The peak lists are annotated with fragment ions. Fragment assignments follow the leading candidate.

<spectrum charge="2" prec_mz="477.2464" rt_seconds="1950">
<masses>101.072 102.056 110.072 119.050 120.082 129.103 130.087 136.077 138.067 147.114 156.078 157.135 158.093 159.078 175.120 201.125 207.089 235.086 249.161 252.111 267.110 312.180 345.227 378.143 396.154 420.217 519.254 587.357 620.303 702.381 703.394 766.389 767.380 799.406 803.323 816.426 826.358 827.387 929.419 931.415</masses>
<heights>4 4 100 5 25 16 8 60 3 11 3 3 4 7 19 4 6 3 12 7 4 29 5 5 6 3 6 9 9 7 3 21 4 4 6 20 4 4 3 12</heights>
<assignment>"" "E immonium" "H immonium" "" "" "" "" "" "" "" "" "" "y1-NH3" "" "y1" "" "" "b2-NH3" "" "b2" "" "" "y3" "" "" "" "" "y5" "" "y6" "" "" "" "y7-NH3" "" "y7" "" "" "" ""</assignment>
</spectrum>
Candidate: HNDLEIGR, confident
Calculated monoisotopic mass: 952.4726 Da
Mass error: +5.9 ppm
Cleavages seen: 5 of 7
Source protein: DNA-directed RNA polymerase subunit beta (CAALFM_CR05550CA, Q59M52)
Protein positions: 143-150
Neutral mass: 952.478 Da

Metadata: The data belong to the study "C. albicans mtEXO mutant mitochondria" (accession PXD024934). The sample derives from Candida albicans. Sample conditions: material: isolated mitochondria; extract: FASP trypsin digest. Digestion was done with trypsin. Acquisition: HCD on LTQ Orbitrap Elite.